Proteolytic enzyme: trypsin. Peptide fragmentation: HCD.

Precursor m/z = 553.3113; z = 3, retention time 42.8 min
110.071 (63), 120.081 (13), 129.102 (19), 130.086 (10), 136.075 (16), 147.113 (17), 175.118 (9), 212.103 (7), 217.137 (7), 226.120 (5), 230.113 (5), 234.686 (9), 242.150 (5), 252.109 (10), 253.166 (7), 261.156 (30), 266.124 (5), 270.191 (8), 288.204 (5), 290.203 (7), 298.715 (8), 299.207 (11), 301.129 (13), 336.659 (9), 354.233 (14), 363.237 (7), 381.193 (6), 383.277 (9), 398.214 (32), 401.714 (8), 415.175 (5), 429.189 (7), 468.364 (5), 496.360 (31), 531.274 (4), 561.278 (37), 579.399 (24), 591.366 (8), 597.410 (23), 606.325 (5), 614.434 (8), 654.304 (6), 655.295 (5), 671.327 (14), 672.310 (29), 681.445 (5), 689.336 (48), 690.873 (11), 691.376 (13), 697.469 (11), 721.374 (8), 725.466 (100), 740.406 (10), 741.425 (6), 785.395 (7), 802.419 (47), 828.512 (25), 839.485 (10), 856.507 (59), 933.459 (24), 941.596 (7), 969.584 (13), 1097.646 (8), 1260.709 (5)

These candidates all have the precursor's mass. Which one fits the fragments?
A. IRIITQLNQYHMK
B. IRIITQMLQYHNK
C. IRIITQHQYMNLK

Pick B, IRIITQMLQYHNK.

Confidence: very strong
Peak labels:
110.071,imm H
129.102,y1-H2O
130.086,y1-NH3
136.075,imm Y
147.113,y1
212.103,int. TQ-H2O
230.113,int. TQ
242.150,int. LQ
252.109,int. HN
253.166,b2-NH3
261.156,y2
270.191,b2
290.203,b5-H2O^2
299.207,b5^2
301.129,int. YH
336.659,y5-NH3^2
354.233,b6-H2O^2
363.237,b6^2
383.277,b3
398.214,y3
401.714,y6^2
415.175,int. YHN
429.189,int. QYH
468.364,a4
496.360,b4
561.278,y4
579.399,b5-H2O
597.410,b5
672.310,y5-NH3
689.336,y5
690.873,b11-NH3^2
691.376,b11-NH3^2+i
697.469,a6
725.466,b6
785.395,y6-NH3
802.419,y6
828.512,a7
839.485,b7-NH3
856.507,b7
933.459,y7
941.596,a8
969.584,b8
1097.646,b9
1260.709,b10